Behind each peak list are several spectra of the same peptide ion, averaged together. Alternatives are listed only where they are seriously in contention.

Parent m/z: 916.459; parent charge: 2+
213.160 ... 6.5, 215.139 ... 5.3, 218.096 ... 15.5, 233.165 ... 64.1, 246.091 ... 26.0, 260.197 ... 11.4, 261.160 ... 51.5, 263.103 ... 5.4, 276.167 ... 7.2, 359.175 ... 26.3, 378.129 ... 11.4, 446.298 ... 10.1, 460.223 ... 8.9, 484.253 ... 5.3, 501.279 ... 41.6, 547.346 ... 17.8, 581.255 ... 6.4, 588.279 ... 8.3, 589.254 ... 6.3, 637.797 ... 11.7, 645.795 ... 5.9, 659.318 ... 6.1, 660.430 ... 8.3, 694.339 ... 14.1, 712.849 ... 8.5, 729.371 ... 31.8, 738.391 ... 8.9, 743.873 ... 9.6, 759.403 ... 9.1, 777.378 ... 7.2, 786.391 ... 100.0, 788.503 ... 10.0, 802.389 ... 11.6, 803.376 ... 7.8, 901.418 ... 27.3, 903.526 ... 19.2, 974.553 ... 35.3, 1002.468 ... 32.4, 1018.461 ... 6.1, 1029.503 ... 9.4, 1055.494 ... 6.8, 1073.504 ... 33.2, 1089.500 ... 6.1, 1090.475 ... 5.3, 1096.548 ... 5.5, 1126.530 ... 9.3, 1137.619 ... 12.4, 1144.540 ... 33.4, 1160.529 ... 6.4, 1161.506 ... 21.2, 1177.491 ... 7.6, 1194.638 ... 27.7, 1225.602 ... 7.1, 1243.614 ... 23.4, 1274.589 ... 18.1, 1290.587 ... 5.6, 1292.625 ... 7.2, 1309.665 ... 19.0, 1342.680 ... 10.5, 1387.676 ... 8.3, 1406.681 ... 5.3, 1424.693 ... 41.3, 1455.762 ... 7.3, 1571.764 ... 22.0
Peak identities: 260.197 (y(2)), 446.298 (y(4)), 547.346 (y(5)), 660.430 (y(6)), 974.553 (y(9)), 1137.619 (y(10)), 1194.638 (y(11)), 1309.665 (y(12)), 1424.693 (y(13)), 712.849 (y(13)^2), 1571.764 (y(14)), 786.391 (y(14)^2), 261.160 (b(2)), 1406.681 (y(13)-18), 777.378 (y(14)-18^2), 233.165 (a(2)), 213.160 (internal VL), 215.139 (internal IT), 263.103 (internal FN[+0.9840]), 378.129 (internal FN[+0.9840]N[+0.9840])
Plausible peptides:
* FLFN[+0.9840]N[+0.9840]GYADQITSVLK, 0.99
Modifications: deamidation on N4 and deamidation on N5
Formula: C85H126N18O27
Monoisotopic mass: 1830.9040 Da
Cleavages seen: 10 of 15
Protein: Bifunctional aldehyde-alcohol dehydrogenase AdhE (adhE, P0A9Q7)
Location: 489-504
Residues the ladder does not order: F1-L2, A8-Q10, S13-V14, L15-K16

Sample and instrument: Species: Escherichia coli. Note that fragmentation was by HCD.